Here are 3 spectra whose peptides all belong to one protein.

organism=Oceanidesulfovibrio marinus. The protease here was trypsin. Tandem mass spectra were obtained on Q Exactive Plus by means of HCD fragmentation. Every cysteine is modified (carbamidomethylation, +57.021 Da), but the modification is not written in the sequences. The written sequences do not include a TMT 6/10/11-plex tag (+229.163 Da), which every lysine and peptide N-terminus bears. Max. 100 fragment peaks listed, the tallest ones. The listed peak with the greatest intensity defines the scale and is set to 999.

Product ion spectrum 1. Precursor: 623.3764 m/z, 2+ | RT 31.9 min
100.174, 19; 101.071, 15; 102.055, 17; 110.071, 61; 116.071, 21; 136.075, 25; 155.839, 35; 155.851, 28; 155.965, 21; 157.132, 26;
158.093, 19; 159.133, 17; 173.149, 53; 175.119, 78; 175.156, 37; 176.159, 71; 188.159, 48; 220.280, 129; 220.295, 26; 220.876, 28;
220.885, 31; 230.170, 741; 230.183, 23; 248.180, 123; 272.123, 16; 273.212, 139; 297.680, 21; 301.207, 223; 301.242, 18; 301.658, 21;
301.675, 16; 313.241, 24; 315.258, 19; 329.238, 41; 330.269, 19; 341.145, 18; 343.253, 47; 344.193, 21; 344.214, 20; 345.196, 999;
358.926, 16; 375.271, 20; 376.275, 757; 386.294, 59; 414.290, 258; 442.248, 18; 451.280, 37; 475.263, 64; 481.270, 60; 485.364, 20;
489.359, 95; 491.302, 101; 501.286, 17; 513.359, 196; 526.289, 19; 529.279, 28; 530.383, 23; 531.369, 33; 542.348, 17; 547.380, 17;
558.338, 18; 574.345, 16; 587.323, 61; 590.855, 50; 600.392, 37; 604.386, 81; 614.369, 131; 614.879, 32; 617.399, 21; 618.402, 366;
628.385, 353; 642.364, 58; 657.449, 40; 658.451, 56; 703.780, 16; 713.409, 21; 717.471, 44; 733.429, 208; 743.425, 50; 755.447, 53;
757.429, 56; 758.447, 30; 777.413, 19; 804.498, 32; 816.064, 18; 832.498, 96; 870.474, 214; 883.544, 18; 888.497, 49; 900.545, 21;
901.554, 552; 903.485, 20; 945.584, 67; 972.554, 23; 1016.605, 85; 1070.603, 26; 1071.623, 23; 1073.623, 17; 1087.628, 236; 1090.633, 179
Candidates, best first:
#1 DPSLLDK: 99%
What each peak is:
| m/z | ion |
|---|---|
| 345.196 | b1 |
| 376.275 | y1 |
| 230.170 | tag ion |
| 901.554 | y6 |
| 870.474 | b6 |
| 614.369 | parent-H2O^2 |
| 491.302 | y2 |
| 604.386 | y3 |
| 642.364 | b4 |
| 755.447 | b5 |
| 717.471 | y4 |
| 451.280 | y6^2 |
| 804.498 | y5 |
| 529.279 | b3 |
| 526.289 | int(PSLLD) |
| 883.544 | y6-H2O |
| 442.248 | b2 |
| 501.286 | a3 |

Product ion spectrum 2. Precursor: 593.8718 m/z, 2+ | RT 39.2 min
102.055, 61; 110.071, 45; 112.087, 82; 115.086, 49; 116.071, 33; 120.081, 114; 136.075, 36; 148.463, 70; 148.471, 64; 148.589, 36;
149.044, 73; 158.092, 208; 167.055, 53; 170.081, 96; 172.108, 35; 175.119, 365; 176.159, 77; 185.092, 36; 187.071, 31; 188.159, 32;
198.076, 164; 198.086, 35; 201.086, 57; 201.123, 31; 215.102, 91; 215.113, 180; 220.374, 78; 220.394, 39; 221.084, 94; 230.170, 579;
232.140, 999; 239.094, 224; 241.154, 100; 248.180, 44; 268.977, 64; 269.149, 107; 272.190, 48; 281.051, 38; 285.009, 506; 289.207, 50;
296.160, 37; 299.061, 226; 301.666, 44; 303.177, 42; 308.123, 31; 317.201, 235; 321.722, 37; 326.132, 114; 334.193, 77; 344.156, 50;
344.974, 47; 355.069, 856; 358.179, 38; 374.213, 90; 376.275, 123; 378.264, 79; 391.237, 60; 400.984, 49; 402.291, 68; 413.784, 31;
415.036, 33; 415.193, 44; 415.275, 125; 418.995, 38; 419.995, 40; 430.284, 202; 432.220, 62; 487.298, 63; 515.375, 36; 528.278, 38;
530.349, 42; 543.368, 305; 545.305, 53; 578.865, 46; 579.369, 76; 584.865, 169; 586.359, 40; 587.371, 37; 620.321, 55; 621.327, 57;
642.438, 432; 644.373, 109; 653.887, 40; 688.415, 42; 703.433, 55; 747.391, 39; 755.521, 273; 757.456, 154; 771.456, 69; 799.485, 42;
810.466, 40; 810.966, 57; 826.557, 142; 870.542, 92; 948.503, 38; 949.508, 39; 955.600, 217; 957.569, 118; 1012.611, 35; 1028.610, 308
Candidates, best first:
#1 SIIVLAEGR: 99%
What each peak is:
| m/z | ion |
|---|---|
| 232.140 | y2 |
| 230.170 | tag ion |
| 642.438 | b4 |
| 175.119 | y1 |
| 543.368 | b3 |
| 755.521 | b5 |
| 317.201 | b1 |
| 955.600 | b7 |
| 158.092 | y1-NH3 |
| 430.284 | b2 |
| 215.113 | y2-NH3 |
| 584.865 | parent-H2O^2 |
| 757.456 | y7 |
| 826.557 | b6 |
| 644.373 | y6 |
| 870.542 | y8 |
| 112.087 | Imm-R-NH3 |
| 402.291 | a2 |
| 432.220 | y4 |
| 102.055 | Imm-E |
| 545.305 | y5 |
| 344.156 | y3-NH3 |
| 289.207 | a1 |
| 415.193 | y4-NH3 |
| 528.278 | y5-NH3 |
| 515.375 | a3 |

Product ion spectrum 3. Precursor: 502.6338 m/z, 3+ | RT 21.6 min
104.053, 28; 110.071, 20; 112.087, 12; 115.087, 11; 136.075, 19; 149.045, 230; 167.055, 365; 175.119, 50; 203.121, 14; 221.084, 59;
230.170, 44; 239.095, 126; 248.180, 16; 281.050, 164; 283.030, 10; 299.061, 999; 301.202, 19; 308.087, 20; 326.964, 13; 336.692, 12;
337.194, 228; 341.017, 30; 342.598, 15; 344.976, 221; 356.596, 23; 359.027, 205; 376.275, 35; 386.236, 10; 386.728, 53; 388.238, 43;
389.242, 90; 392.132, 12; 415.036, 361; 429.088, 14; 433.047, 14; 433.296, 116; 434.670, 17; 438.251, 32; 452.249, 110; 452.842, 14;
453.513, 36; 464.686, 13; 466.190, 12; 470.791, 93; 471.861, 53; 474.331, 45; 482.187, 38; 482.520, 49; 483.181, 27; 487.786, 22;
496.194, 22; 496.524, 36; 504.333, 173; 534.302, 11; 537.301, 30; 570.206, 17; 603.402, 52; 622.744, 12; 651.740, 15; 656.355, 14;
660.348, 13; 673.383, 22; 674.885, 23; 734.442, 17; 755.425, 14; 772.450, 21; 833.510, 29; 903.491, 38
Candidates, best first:
#1 RATDVMVAGK: 99%
What each peak is:
| m/z | ion |
|---|---|
| 337.194 | b4^2 |
| 504.333 | y3 |
| 433.296 | y2 |
| 452.249 | b6^2 |
| 386.728 | b5^2 |
| 603.402 | y4 |
| 230.170 | tag ion |
| 903.491 | b6 |
| 376.275 | y1 |
| 537.301 | b8^2 |
| 833.510 | y6 |
| 104.053 | Imm-M |
| 673.383 | b4 |
| 772.450 | b5 |
| 734.442 | y5 |
| 755.425 | b5-NH3 |
| 656.355 | b4-NH3 |
| 112.087 | Imm-R-NH3 |

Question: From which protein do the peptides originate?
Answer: Adenosylhomocysteinase (ahcY, A0A6P1ZNC1).

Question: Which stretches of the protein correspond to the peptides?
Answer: DPSLLDK (158-164), RATDVMVAGK (251-260), SIIVLAEGR (382-390).

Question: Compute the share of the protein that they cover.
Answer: The sequence coverage is 26 of 477 residues, equal to 5%.